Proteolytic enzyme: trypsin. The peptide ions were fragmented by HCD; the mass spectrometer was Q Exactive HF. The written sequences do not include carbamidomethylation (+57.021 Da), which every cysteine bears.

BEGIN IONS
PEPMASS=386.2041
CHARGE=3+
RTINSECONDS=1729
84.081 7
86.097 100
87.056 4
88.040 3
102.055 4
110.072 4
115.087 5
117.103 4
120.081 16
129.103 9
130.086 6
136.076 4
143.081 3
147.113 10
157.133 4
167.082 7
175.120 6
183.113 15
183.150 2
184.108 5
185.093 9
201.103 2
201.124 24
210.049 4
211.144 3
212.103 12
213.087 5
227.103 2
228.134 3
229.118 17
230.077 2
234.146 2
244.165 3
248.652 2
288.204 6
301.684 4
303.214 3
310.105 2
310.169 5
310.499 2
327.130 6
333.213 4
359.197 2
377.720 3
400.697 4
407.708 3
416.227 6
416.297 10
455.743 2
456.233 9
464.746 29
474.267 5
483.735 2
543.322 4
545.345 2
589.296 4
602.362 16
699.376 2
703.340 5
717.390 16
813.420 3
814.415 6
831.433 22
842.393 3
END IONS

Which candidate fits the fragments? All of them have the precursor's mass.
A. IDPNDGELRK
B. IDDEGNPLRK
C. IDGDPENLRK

Which one? A, IDPNDGELRK.

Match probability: 0.99
Explained peaks: y1 (147.113) | y2 (303.214) | y3 (416.297) | y4 (545.345) | y5 (602.362) | y5++ (301.684) | y6 (717.390) | y6++ (359.197) | y7 (831.433) | y8++ (464.746) | y8+++ (310.169) | b2 (229.118) | y1-H2O (129.103) | y1-NH3 (130.086) | y6-H2O (699.376) | y7-H2O (813.420) | y7-NH3++ (407.708) | y8-H2O++ (455.743) | y8-NH3++ (456.233) | a2 (201.124) | internal-PN-CO (184.108) | internal-DP-CO (185.093) | internal-PN (212.103) | internal-DP (213.087) | internal-ND (230.077) | internal-DPN (327.130) | immonium K-NH3 (84.081) | immonium L/I (86.097) | immonium N (87.056) | immonium D (88.040) | immonium E (102.055)